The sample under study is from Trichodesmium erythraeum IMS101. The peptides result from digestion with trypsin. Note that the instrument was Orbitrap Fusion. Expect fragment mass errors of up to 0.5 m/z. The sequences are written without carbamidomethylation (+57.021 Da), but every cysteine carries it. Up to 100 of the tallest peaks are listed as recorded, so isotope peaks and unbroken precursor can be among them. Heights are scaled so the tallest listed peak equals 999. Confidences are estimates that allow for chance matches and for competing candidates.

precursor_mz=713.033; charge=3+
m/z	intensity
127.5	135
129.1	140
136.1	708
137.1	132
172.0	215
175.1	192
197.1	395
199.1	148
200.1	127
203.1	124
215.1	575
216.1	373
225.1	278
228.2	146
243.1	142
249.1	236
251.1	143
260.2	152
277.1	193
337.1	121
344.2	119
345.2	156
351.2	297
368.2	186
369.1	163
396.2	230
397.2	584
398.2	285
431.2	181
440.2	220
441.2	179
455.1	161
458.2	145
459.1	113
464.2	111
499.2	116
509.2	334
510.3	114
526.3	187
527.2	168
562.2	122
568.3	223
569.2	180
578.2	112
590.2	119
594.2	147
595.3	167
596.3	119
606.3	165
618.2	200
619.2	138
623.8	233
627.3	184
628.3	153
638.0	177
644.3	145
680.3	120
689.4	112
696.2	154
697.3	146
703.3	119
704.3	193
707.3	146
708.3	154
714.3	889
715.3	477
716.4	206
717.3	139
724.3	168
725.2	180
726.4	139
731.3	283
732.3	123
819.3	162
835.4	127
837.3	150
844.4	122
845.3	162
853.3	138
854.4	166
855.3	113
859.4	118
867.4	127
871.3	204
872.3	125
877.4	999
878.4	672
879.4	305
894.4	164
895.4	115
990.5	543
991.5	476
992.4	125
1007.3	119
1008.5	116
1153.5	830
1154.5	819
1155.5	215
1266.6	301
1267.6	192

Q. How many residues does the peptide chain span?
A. It has 18 residues.

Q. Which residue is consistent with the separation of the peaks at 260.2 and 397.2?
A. The distance between the peaks is 137.0, which fits the residue mass of histidine (H), 137.1.

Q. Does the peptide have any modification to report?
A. No.

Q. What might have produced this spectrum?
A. ELGNLNTEIYLYSTEHLK, 0.99

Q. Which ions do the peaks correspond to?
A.
* 129.1 = y1-H2O
* 136.1 = imm(Y)
* 215.1 = a2
* 225.1 = b2-H2O
* 243.1 = b2
* 260.2 = y2
* 396.2 = b4-H2O
* 397.2 = y3
* 499.2 = a5
* 509.2 = b5-H2O or y4-NH3
* 526.3 = y4
* 627.3 = y5
* 707.3 = parent-H2O(3+)
* 724.3 = b7-H2O
* 854.4 = b8-NH3
* 855.3 = b8-NH3 isotope
* 859.4 = y7-H2O
* 871.3 = b8
* 872.3 = b8 isotope
* 877.4 = y7
* 878.4 = y7 isotope
* 990.5 = y8
* 1153.5 = y9
* 1266.6 = y10
* 1267.6 = y10 isotope